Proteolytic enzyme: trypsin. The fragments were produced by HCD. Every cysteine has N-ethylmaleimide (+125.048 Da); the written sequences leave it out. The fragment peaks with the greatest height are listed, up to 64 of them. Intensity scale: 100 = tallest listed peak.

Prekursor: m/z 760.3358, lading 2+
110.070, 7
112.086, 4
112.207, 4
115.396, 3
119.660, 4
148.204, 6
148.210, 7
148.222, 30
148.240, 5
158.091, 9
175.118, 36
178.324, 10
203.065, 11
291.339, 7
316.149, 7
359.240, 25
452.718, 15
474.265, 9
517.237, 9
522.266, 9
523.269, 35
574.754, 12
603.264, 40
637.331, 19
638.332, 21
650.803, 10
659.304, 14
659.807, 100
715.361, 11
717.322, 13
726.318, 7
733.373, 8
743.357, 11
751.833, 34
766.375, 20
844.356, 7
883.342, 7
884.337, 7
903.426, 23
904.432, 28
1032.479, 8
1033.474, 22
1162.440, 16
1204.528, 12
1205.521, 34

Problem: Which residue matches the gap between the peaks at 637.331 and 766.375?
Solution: The residue mass of glutamate (E) is 129.043, which matches the gap of 129.044.

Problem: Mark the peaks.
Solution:
y1	175.118
y3	359.240
y4	474.265
y5	637.331
y6	766.375
y7	903.426
y8	1032.479
y10	1204.528
y11²⁺	659.304
b2	203.065
b3	316.149
b8	883.342
y1-NH3	158.091
y11-NH3²⁺	650.803
prec-NH3²⁺	751.833
immonium H	110.070
immonium R-NH3	112.086

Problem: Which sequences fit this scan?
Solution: SDLGDEHEYDLAR
Match probability: 0.99

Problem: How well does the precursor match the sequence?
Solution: Expected m/z 760.3366; deviation -1.1 ppm.

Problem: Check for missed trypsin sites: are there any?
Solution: No, none.

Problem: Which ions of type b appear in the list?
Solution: b2, b3 and b8.